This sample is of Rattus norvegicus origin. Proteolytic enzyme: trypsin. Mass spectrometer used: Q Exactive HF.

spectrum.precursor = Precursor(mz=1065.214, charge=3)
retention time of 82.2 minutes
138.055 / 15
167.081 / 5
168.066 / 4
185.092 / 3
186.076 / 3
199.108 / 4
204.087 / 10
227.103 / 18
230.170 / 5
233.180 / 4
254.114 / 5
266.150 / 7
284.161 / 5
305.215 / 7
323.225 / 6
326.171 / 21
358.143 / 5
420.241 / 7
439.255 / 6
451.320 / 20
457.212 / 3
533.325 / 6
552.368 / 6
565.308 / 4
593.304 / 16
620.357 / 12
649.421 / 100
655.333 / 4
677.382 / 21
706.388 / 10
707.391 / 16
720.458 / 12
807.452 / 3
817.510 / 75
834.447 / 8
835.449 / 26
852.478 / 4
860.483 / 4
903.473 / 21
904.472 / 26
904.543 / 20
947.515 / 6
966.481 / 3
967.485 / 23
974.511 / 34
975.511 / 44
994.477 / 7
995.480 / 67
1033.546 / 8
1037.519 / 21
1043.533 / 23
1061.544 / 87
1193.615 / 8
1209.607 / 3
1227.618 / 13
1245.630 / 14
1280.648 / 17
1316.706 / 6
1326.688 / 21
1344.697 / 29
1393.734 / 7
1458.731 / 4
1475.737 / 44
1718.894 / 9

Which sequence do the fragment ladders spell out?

The neutral mass is 3192.620 Da for the 3+ precursor at m/z 1065.214.

The y-ion series, read from the C-terminus, with a start of 19.018 (water plus a proton):
y1 451.320: +432.302 = K(+304.21)
y2 552.368: +101.048 = T
y3 649.421: +97.053 = P
y4 720.458: +71.037 = A
y5 817.510: +97.052 = P
y6 904.543: +87.033 = S
y8 1193.615: +289.072 = possibly C(+57.02) + E
y9 1280.648: +87.033 = S
y10 1393.734: +113.086 = L/I
y ion 1718.894: +325.160 = a gap, left open
The last y ion falls 1474.73 short of MH+, which corresponds to a gap, left open

b series (read from the N-terminus; start 1.007, a proton):
b1 420.241: +419.234 = D with the terminal +304.21
b2 533.325: +113.084 = L/I
b3 620.357: +87.032 = S
b4 677.382: +57.025 = G
b6 903.473: +226.091 = possibly E + P
b7 974.511: +71.038 = A
b8 1061.544: +87.033 = S
b10 1245.630: +184.086 = possibly P + S
b11 1344.697: +99.067 = V
b12 1475.737: +131.040 = M

Putting the steps together: [+304.2071]-DLSG<gap 226.091>AS<gap 184.086>VM<gap 325.160>LS<gap 289.072>SPAPTK[+304.2071]. This is not a full sequence. Mass does not tell L from I, so L stands for either.

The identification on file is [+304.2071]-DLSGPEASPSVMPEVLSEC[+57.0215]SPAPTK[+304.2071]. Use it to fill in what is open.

PE weighs 226.095, for the gap of 226.091.
PS weighs 184.085, for the gap of 184.086.
PEV weighs 325.164, for the gap of 325.160.
EC[+57.0215] weighs 289.073, for the gap of 289.072.
Whole peptide: calculated 3192.618 Da, measured 3192.620.

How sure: very strong
Labelled peaks: [(167.08, "int SP-H2O"), (185.09, "int SP"), (199.11, "int PT"), (227.10, "int PE"), (266.15, "int PAP"), (284.16, "int PSV"), (305.22, "intact tag"), (326.17, "int PEV"), (358.14, "int MPE"), (420.24, "b1"), (439.26, "int PEVL"), (451.32, "y1"), (457.21, "int VMPE"), (533.33, "b2"), (552.37, "y2"), (620.36, "b3"), (649.42, "y3"), (655.33, "int PEVLSE"), (677.38, "b4"), (720.46, "y4"), (817.51, "y5"), (903.47, "b6"), (904.54, "y6"), (974.51, "b7"), (1033.55, "a8"), (1043.53, "b8-H2O"), (1061.54, "b8"), (1193.62, "y8"), (1227.62, "b10-H2O"), (1245.63, "b10"), (1280.65, "y9"), (1316.71, "a11"), (1326.69, "b11-H2O"), (1344.70, "b11"), (1393.73, "y10"), (1475.74, "b12"), (1718.89, "y13")]